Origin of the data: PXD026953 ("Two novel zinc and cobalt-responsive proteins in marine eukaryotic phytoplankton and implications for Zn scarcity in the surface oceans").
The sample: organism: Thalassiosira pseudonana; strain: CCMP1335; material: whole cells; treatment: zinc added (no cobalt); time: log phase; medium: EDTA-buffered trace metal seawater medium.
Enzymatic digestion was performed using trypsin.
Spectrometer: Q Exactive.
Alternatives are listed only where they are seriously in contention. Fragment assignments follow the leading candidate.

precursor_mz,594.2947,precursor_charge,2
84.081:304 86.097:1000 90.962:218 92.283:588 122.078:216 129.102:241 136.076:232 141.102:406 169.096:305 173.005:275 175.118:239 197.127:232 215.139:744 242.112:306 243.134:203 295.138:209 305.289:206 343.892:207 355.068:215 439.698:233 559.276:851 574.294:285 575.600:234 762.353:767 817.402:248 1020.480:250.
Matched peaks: 175.118 -> y1+ +R | 574.294 -> y6+ | 762.353 -> y8+ +GM | 169.096 -> b2+ +AP | 295.138 -> b4-H2O+ | 141.102 -> a2+ | 242.112 -> PGS internal | 86.097 -> Imm-L/I
Peptide: APGSIGMGTSPGR
Confidence: 0.90
Lower-ranked matches: none
PTMs: none
Molecular formula: C48H82N16O17S
Calculated monoisotopic mass: 1186.5765 Da
Precursor mass error: -1.4 ppm
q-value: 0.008
Protein match: Large ribosomal subunit protein uL3c (rpl3, A0T0X2)
Protein positions: 142-154
Residues the ladder does not order: A1-P2, G3-I5, G6-M7, G8-G12